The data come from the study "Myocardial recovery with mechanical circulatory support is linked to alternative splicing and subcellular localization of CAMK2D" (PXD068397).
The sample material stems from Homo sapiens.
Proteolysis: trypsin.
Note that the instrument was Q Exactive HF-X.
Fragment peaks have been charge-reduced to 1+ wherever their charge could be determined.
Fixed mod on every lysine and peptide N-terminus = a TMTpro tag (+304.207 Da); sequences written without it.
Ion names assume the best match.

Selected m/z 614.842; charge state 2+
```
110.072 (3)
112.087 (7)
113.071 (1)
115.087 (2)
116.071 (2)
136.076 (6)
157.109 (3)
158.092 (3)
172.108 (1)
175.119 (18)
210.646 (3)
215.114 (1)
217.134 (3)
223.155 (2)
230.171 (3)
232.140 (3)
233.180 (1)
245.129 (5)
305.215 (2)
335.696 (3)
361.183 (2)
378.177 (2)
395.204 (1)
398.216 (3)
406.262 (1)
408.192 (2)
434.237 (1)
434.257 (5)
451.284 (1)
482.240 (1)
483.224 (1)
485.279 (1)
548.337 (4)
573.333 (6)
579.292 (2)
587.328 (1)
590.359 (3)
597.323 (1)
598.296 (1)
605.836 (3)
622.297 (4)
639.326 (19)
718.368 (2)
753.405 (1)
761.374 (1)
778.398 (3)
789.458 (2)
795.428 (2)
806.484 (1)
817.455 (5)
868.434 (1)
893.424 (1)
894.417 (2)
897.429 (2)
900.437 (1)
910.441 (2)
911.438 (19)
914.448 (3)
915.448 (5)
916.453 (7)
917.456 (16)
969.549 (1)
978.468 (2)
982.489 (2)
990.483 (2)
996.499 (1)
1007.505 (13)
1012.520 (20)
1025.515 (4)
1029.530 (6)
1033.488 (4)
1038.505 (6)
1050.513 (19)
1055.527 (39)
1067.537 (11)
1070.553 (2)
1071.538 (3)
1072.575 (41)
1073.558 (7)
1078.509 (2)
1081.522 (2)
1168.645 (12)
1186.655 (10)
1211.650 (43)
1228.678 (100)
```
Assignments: 1228.678: prec; 639.326: y5; 175.119: y1; 112.087: imm(R-NH3); 136.076: imm(Y); 573.333: b2-NH3; 817.455: b4-NH3; 434.257: b1; 622.297: y5-NH3; 157.109: y1-H2O; 590.359: b2; 158.092: y1-NH3; 398.216: y6++; 778.398: y6-NH3; 605.836: prec-H2O++; 232.140: y2; 378.177: y3-NH3; 795.428: y6; 305.215: tag ion; 215.114: y2-NH3; 395.204: y3; 406.262: a1
Peptide call: ERPFYGR
Match confidence: 0.95
Runners-up: none in contention
Modifications: only the fixed ones | Molecular formula: C50[13C]7H86N14[15N]2O14 | Calculated monoisotopic mass: 1227.6685 Da | Cleavages seen: 5 of 6 | Taxon: Homo sapiens | Measured neutral mass: 1227.669 Da | Residues whose order the peaks leave open: P3-F4